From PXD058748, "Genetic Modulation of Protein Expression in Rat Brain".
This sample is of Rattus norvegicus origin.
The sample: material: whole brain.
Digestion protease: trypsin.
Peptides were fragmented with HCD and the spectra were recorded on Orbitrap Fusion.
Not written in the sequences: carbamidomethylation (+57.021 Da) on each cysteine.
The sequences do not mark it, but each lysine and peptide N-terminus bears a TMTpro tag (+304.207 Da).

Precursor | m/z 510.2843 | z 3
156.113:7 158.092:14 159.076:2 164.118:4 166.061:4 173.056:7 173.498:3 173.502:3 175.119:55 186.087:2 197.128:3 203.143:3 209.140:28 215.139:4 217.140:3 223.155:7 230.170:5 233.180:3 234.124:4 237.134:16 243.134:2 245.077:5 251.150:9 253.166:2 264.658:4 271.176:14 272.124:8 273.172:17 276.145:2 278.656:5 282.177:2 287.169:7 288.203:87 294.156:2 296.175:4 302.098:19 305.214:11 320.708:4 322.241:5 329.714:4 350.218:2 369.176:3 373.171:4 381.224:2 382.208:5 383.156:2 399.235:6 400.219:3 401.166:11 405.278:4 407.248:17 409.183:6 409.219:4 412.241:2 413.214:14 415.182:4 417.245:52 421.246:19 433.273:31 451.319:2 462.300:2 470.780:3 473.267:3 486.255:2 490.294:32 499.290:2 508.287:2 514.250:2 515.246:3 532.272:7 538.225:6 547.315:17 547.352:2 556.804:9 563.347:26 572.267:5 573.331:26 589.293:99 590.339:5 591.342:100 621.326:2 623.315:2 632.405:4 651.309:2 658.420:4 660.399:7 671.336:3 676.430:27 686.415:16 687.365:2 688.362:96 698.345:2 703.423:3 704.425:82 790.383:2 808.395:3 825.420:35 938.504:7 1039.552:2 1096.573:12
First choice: QGTLHVGDEIR
Estimated confidence: 99%
Theoretical neutral mass: 1527.8330 Da | Error: -1.3 ppm | Intensity explained: 84% | Bonds covered: 10 of 10 | Neutral mass: 1527.831 Da
Peak assignments: y1 (175.119) | y2 (288.203) | y3 (417.245) | y4 (532.272) | y5 (589.293) | y6 (688.362) | y7 (825.420) | y7^2 (413.214) | y8 (938.504) | y9 (1039.552) | y10 (1096.573) | b1 (433.273) | b2 (490.294) | b3 (591.342) | b4 (704.425) | b5^2 (421.246) | b6^2 (470.780) | b7^2 (499.290) | b8^2 (556.804) | b9^2 (621.326) | y1-NH3 (158.092) | y2-NH3 (271.176) | y3-H2O (399.235) | y3-NH3 (400.219) | y4-NH3 (515.246) | y5-NH3 (572.267) | y6-NH3 (671.336) | y7-NH3 (808.395) | b2-NH3 (473.267) | b3-H2O (573.331) | b4-H2O (686.415) | b5-H2O^2 (412.241) | a1 (405.278) | a2 (462.300) | a3 (563.347) | a4 (676.430) | GT internal (159.076) | GD internal (173.056) | TL-H2O internal (197.128) | HV-CO internal (209.140) | TL internal (215.139) | LH-CO internal (223.155) | HV internal (237.134) | EI internal (243.134) | DE internal (245.077) | LH internal (251.150) | VGD internal (272.124) | HVG internal (294.156) | GDE internal (302.098) | LHV internal (350.218) | VGDE internal (401.166) | HVGD internal (409.183) | GTLH internal (409.219) | GDEI internal (415.182) | cleaved tag (305.214)